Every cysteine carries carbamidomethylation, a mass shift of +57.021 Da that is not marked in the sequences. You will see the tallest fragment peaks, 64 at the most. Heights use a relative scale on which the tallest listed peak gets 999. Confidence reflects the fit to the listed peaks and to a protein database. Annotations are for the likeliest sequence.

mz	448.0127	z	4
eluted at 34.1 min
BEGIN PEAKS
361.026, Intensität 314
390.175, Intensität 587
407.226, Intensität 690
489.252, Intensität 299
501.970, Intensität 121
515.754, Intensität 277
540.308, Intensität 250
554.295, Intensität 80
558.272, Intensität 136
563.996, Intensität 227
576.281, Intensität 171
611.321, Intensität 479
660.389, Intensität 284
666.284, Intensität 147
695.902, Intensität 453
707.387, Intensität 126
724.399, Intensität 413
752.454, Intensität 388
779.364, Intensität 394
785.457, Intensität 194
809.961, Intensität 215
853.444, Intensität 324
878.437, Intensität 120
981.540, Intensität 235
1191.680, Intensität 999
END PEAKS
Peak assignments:
407.226  y3
501.970  y13+++
540.308  y14+++
554.295  y4
563.996  y15+++
611.321  y5
660.389  y11++
695.902  y12++
707.387  y6-NH3
724.399  y6
752.454  y13++
809.961  y14++
853.444  y7
981.540  y8
1191.680  y10
Best hit: VADLAKPLKELGFPYK - firm
Chemical formula: C86H137N19O22

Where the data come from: Species of origin: Arabidopsis thaliana. Experimental condition: material: rosette leaf, StrepTactin affinity eluate. Digest: trypsin. For these measurements the instrument was Q Exactive.